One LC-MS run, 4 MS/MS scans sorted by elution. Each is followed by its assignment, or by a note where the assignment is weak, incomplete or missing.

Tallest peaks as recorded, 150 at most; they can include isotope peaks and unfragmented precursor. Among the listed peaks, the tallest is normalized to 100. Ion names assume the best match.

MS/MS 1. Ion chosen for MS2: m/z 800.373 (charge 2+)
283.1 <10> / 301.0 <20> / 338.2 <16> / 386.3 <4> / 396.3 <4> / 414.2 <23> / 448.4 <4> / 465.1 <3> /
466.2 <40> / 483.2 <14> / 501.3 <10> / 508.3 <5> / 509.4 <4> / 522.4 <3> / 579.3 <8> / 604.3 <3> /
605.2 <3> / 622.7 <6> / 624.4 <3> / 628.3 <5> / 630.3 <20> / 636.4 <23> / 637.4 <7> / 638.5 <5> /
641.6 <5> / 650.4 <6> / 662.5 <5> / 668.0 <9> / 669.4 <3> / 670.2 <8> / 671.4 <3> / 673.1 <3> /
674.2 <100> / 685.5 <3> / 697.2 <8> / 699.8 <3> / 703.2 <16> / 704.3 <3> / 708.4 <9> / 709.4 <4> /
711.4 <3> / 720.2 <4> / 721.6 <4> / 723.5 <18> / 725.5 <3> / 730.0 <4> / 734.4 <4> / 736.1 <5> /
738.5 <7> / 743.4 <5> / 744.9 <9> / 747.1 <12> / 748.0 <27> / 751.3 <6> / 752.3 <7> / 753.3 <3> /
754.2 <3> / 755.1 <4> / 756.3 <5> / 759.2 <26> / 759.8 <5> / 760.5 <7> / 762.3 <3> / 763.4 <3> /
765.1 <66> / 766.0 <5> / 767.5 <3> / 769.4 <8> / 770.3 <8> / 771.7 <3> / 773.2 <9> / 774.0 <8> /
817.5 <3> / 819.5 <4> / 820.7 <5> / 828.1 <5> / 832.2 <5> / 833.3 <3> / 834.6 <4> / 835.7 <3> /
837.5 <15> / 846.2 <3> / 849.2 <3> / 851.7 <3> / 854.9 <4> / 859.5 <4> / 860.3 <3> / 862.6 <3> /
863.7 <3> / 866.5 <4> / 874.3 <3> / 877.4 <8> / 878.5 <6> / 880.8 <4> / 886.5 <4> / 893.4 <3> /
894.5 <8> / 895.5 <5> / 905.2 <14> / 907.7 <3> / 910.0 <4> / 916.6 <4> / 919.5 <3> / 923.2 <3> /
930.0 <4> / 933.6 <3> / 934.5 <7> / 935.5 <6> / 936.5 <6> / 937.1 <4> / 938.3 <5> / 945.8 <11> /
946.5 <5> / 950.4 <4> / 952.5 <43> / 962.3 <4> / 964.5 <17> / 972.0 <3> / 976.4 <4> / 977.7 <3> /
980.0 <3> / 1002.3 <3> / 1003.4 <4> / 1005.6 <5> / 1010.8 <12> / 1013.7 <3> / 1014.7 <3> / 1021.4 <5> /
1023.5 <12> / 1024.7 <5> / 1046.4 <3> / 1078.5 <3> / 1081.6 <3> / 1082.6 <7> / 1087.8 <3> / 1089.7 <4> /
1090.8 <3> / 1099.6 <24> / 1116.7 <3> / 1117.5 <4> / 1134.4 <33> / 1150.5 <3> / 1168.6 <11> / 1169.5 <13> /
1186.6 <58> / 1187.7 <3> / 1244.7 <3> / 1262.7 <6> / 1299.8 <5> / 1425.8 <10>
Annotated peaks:
ion	m/z
b3-H2O	283.1
b3	301.0
y2	338.2
a4	386.3
b4	414.2
y3	466.2
b5-H2O	483.2
b5	501.3
y4	579.3
b6-H2O	630.3
y5	636.4
y5+i	637.4
y6	723.5
b7	763.4
y7	837.5
b8	877.4
y8	952.5
b9	964.5
b10-H2O	1003.4
b10	1021.4
y9	1099.6
b11-NH3	1117.5
b11	1134.4
y10-H2O	1168.6
y10-NH3	1169.5
y10	1186.6
y10+i	1187.7
b13	1425.8
Best candidate: (+27.99)-NSAISFDNSGIQYR
Est. probability: 0.65
Other contenders: NS(+27.99)AISFDNSGIQYR (prob. 0.20)

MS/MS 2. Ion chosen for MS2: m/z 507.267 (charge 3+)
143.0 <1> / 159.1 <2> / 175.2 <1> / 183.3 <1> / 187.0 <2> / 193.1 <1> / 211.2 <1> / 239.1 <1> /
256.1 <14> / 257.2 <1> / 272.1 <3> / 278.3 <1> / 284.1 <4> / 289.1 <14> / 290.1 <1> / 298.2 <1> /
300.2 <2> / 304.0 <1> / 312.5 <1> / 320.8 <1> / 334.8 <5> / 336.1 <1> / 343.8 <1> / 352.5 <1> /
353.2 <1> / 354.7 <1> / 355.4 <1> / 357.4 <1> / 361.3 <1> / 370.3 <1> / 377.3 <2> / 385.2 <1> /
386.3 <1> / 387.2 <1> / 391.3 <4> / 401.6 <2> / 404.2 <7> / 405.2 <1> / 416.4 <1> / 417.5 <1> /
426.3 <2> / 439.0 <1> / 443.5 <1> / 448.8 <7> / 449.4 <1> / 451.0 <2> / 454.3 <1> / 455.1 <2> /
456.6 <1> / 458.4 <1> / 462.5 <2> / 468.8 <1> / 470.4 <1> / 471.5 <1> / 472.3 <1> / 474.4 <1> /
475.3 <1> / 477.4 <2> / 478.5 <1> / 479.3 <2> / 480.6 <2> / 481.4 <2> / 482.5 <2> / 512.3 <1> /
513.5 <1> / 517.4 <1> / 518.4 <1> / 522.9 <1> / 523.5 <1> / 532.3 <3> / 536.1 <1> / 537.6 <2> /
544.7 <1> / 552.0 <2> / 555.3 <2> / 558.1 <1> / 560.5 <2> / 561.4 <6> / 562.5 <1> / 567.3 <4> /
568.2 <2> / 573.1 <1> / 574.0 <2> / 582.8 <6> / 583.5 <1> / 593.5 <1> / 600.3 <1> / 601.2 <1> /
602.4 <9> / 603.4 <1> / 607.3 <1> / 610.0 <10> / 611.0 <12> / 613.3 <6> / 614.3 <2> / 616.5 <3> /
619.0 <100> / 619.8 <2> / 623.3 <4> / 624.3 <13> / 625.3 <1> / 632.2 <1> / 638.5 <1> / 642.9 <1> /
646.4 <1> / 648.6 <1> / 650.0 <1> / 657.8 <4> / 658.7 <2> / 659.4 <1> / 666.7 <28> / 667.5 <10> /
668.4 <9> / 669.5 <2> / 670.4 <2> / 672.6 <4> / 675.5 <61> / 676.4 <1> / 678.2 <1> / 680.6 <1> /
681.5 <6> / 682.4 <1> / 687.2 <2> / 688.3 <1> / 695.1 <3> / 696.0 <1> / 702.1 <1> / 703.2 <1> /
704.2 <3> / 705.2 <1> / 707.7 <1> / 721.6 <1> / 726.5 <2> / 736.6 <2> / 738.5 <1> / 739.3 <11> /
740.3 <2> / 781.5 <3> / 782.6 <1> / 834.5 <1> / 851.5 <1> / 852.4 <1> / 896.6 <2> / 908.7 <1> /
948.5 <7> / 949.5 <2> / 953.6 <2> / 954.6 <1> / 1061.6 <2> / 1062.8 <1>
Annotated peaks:
ion	m/z
a2	256.1
y2-NH3	272.1
y2	289.1
b5²⁺	334.8
b6²⁺	391.3
y3	404.2
y3+i	405.2
b7²⁺	448.8
b8²⁺	477.4
y9²⁺	561.4
y4	567.3
y10-H2O²⁺	610.0
b10²⁺	616.5
y10²⁺	619.0
y5	624.3
y5+i	625.3
y11-H2O²⁺ or y11-NH3²⁺	666.7
y11²⁺	675.5
y6	739.3
y6+i	740.3
b6	781.5
b6+i	782.6
y8-NH3	948.5
y8-NH3+i	949.5
Best candidate: (+57.02)-ILDRLLDGYDNR
Est. probability: 0.70

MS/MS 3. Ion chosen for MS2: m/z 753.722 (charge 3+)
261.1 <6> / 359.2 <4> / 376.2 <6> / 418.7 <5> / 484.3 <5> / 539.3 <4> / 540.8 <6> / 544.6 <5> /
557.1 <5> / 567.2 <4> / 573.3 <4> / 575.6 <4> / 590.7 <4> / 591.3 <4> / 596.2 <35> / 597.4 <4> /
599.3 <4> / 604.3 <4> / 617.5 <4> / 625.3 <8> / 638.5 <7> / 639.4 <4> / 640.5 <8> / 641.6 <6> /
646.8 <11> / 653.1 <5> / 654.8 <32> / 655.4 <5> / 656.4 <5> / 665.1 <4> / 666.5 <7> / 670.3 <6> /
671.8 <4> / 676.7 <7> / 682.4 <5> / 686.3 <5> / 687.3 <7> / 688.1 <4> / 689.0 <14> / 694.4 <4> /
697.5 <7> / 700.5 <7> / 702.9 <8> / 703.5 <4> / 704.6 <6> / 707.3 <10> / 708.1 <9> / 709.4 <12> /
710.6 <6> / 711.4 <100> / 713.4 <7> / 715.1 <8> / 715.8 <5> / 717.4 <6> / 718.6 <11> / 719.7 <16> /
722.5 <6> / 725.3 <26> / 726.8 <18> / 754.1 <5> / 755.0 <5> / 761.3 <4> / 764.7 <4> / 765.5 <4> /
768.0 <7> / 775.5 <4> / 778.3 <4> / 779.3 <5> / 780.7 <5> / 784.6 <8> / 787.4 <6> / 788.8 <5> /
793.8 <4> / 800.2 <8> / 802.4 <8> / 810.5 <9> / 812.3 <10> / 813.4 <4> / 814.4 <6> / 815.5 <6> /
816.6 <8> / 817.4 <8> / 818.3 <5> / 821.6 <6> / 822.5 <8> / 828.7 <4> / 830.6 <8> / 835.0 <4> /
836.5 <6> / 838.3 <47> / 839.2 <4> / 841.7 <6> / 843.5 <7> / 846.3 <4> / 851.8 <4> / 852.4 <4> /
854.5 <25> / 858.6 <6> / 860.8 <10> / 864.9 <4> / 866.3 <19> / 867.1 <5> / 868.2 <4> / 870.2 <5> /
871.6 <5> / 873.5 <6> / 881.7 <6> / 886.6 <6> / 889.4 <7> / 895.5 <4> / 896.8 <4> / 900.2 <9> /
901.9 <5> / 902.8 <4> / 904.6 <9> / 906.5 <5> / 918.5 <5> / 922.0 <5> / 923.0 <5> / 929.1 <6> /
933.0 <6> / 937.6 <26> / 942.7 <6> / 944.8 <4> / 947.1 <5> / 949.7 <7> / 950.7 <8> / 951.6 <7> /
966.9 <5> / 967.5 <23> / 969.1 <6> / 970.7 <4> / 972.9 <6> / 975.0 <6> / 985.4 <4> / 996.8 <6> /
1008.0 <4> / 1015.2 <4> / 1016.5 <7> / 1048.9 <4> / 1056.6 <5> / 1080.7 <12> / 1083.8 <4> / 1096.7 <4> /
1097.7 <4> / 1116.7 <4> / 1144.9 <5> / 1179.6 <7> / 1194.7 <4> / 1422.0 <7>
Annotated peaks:
ion	m/z
y2	261.1
y3	376.2
y4	539.3
y5	596.2
y5+i	597.4
y11²⁺	646.8
b12²⁺	654.8
y6-H2O	707.3
b13²⁺	711.4
y6	725.3
y7	838.3
y7+i	839.2
b8	854.5
b16²⁺	860.8
b9	967.5
b10	1080.7
y10	1179.6
b11	1194.7
Best candidate: (+57.02)-VPEGDVTVILNNLLEGYDNK
Est. probability: 0.35
Other contenders: VPEGD(+57.02)VTVILNNLLEGYDNK (prob. 0.25); VPE(+57.02)GDVTVILNNLLEGYDNK (prob. 0.10)

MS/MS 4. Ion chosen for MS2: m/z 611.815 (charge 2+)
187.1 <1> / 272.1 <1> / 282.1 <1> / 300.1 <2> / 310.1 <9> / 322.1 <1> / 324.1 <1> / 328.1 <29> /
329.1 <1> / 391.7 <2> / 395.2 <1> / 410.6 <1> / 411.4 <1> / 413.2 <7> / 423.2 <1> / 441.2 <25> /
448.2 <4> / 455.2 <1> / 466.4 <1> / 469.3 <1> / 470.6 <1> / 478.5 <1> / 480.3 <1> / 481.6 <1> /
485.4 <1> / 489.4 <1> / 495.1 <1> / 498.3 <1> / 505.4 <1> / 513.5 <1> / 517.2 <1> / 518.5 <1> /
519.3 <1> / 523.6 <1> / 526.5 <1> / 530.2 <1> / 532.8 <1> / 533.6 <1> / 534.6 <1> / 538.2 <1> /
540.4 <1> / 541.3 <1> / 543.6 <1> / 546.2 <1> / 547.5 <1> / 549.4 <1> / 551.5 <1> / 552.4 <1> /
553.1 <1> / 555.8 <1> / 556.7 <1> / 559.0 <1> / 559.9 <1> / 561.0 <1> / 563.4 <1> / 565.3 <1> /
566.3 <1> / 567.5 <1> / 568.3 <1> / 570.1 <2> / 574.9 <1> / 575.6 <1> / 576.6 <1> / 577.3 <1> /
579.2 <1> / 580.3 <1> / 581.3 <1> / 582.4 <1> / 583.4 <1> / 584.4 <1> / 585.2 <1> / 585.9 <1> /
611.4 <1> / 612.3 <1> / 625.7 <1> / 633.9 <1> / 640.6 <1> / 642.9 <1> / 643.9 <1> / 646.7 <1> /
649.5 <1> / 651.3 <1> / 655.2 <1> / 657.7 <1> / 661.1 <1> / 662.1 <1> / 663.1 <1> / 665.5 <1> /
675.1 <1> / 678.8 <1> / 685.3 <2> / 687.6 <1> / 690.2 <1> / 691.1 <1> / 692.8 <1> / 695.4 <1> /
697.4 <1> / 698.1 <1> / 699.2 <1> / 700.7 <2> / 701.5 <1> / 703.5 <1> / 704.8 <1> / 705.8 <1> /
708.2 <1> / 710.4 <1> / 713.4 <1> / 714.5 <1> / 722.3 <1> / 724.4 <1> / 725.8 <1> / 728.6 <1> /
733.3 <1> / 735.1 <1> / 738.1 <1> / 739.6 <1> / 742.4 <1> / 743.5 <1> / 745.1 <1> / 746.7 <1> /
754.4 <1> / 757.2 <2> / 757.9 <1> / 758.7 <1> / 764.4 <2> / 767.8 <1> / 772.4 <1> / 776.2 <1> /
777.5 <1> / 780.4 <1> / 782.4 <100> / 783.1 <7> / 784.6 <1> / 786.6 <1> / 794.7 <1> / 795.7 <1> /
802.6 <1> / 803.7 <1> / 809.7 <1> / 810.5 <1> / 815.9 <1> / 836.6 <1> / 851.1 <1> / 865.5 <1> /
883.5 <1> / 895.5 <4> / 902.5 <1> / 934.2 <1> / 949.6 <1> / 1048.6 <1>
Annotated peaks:
ion	m/z
b2-H2O	310.1
b2	328.1
a3	413.2
b3	441.2
y7²⁺	448.2
y6	782.4
y7	895.5
Best candidate: (+27.99)-IWIPDTFFR
Est. probability: 0.85
Theoretical neutral mass: 1221.6182 Da
Explained intensity: 70%

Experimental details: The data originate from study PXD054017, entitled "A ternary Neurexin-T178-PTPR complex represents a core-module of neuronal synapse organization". Organisms in this study: Mus musculus and Rattus norvegicus. Sample conditions: material: brain membrane fraction; treatment: affinity purification with anti-GBRA1; method: Orbitrap Elite, CID top10. Proteins were subjected to digestion with trypsin. Fragment m/z values are accurate only to about 0.5.